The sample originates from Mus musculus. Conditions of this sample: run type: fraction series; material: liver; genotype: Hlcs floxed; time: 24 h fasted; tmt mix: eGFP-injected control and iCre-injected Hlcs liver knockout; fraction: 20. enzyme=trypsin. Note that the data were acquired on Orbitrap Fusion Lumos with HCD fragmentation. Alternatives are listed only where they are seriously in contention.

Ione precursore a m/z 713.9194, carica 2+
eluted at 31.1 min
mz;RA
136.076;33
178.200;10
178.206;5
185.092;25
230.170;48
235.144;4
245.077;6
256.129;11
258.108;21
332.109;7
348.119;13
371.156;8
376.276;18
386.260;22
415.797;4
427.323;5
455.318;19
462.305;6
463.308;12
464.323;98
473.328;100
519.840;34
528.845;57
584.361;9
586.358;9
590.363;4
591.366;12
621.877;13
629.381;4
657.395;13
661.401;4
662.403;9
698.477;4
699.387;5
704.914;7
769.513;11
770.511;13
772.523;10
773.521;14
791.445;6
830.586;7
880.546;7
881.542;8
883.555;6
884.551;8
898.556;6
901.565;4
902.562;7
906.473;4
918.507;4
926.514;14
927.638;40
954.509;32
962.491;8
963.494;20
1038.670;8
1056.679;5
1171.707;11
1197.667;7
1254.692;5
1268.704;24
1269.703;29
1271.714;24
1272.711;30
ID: [Acetyl]-AAADEPK[TMT6plex]PK[TMT6plex] [firm]
Mods: acetylation on the N-terminus, a TMT 6/10/11-plex tag on K7 and a TMT 6/10/11-plex tag on K9 | Elemental formula: C58[13C]8H109N13[15N]2O19 | Monoisotopic mass: 1425.8233 Da | Precursor error: +0.6 ppm | Cleavages seen: 8 of 8 | Neutral mass: 1425.824 Da
Marked peaks: y2 = 473.328, y4^2 = 464.323, y5^2 = 528.845, cleaved tag = 230.170, y4 = 927.638, y5-H2O^2 = 519.840, b7 = 954.509, b2 = 185.092, int(AAD) = 258.108, y2-H2O = 455.318, y1 = 376.276, a7 = 926.514, y8^2 = 657.395, y7^2 = 621.877, b3 = 256.129, y6 = 1171.707, int(EPK[TMT6plex]) = 584.361, y6^2 = 586.358, b4 = 371.156, y5-H2O = 1038.670, y3 = 830.586, precursor-H2O^2 = 704.914, int(DE) = 245.077, int(DEPK[TMT6plex]) = 699.387, y5 = 1056.679